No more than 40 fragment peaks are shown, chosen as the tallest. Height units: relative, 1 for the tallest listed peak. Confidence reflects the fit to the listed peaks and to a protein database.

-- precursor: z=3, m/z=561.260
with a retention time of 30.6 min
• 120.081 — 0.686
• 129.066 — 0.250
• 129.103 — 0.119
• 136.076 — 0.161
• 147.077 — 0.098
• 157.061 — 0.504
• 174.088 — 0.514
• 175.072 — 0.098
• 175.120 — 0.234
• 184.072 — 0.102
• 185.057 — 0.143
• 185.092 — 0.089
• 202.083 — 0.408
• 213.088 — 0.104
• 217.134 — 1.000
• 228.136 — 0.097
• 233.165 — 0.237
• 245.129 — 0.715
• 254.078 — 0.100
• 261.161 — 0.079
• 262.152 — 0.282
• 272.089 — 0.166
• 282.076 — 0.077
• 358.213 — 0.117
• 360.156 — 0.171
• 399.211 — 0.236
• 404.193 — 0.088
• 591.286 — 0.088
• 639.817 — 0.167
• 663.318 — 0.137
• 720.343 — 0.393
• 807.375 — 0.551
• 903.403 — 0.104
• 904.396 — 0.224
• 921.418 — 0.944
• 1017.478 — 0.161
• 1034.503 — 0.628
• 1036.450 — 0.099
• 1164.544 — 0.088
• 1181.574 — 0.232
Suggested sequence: NSSDPFLNSGTYHSR
ID confidence: 99%
Other candidates: none
Modified residues: none
Theoretical neutral mass: 1680.7492 Da
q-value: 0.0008
Protein: Transcriptional coactivator YAP1 (YAP1, P46937)
Measured neutral mass: 1680.758 Da
Residues whose order the peaks leave open: N1-S2, S3-D4, T11-Y12
Fragment annotation:
120.081,immonium F
136.076,immonium Y
147.077,int SS-CO
157.061,int SS-H2O
174.088,a2+
175.072,int SS
175.120,y1+
184.072,b2-H2O+
185.057,b2-NH3+
185.092,int DP-CO
202.083,b2+
213.088,int DP
217.134,int PF-CO
228.136,int LN
233.165,int FL-CO
245.129,int PF
261.161,int FL
262.152,y2+
272.089,b3-NH3+
358.213,int PFL
360.156,int DPF
399.211,y3+
404.193,y7++
591.286,y10++
639.817,y11++
663.318,y5+
720.343,y6+
807.375,y7+
903.403,y8-H2O+
904.396,y8-NH3+
921.418,y8+
1017.478,y9-NH3+
1034.503,y9+
1164.544,y10-NH3+
1181.574,y10+

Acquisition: Derived from Homo sapiens. The sample: strain: HEK293T; material: cells; genotype: Flag-YAP with HA-TAK1 overexpression; extract: anti-Flag immunoprecipitate (YAP). enzyme=trypsin. MS2 spectra: HCD, acquired on LTQ Orbitrap Elite.